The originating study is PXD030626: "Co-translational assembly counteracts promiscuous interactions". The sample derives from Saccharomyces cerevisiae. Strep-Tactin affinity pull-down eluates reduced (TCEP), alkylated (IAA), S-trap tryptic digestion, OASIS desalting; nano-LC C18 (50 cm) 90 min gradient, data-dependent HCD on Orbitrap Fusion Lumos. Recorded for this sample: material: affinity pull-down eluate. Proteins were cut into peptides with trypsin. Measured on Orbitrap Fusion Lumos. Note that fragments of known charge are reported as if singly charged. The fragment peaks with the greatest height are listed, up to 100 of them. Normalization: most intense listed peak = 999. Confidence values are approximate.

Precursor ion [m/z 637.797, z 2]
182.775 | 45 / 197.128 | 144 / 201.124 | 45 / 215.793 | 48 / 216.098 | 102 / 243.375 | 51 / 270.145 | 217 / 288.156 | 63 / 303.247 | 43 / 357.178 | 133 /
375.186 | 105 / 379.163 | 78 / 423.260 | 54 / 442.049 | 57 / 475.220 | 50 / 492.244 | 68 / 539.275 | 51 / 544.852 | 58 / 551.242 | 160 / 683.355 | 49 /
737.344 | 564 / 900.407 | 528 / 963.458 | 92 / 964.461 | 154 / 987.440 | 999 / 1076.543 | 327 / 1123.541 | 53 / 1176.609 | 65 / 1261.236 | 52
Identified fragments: 551.242 is y5, 737.344 is y7, 900.407 is y8, 987.440 is y9, 288.156 is b3, 375.186 is b4, 270.145 is b3-H2O, 357.178 is b4-H2O, 201.124 is internal SI
Potential peptides: {"SSISYVSSSSDR": 0.90}
Formula: C51H83N15O23 | Monoisotopic mass: 1273.5786 Da | Intensity explained: 63% | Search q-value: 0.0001 | Organism: Saccharomyces cerevisiae | Neutral mass: 1273.579 Da